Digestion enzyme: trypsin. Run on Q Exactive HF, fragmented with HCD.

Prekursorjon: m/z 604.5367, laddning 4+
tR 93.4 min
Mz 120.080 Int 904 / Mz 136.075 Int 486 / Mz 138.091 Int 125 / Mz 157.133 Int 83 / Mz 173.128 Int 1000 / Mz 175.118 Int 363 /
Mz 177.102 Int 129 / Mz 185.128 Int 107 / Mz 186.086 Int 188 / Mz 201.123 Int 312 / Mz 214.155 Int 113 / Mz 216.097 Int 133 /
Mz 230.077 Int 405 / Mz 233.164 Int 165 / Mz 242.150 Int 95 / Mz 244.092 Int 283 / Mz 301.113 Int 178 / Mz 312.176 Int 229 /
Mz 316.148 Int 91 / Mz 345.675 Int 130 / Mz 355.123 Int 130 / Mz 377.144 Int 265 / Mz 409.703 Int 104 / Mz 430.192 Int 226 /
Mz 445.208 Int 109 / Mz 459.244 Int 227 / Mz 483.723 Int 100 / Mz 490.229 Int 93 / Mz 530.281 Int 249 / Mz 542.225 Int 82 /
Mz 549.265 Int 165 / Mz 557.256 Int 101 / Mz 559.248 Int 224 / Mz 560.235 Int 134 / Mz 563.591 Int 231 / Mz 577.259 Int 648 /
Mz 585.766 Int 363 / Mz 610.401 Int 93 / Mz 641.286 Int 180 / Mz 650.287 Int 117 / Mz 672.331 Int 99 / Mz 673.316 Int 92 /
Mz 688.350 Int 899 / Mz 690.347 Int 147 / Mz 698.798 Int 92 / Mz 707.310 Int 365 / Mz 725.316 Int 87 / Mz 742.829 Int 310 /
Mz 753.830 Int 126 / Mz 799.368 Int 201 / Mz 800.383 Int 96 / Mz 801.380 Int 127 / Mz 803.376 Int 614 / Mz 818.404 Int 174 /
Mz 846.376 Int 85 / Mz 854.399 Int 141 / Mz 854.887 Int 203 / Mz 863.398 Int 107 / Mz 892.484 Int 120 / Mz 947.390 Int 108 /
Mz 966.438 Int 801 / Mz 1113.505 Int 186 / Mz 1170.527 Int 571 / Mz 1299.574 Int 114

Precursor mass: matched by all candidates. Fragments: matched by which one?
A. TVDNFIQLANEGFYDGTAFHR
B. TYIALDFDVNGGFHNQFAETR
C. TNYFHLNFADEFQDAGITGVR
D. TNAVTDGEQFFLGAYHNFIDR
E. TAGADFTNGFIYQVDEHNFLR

Candidate A. Matched b and y ion counts: 24 for A, 1 for B, 2 for C, 2 for D and 1 for E.

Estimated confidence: 0.99
Marked peaks: 175.118: y1; 312.176: y2; 459.244: y3; 530.281: y4; 688.350: y6; 803.376: y7; 966.438: y8; 483.723: y8++; 1113.505: y9; 557.256: y9++; 1170.527: y10; 585.766: y10++; 1299.574: y11; 650.287: y11++; 707.310: y12++; 742.829: y13++; 799.368: y14++; 863.398: y15++; 201.123: b2; 316.148: b3; 430.192: b4; 577.259: b5; 690.347: b6; 818.404: b7; 641.286: y11-H2O++; 698.798: y12-NH3++; 854.399: y15-H2O++; 854.887: y15-NH3++; 559.248: b5-H2O; 560.235: b5-NH3; 672.331: b6-H2O; 673.316: b6-NH3; 800.383: b7-H2O; 801.380: b7-NH3; 173.128: a2; 549.265: a5; 157.133: int LA-CO; 185.128: int LA; 186.086: int AN; 214.155: int IQ-CO; 216.097: int NE-CO; 230.077: int DN; 242.150: int IQ; 244.092: int NE; 301.113: int NEG; 377.144: int DNF; 490.229: int DNFI; 120.080: imm F; 136.075: imm Y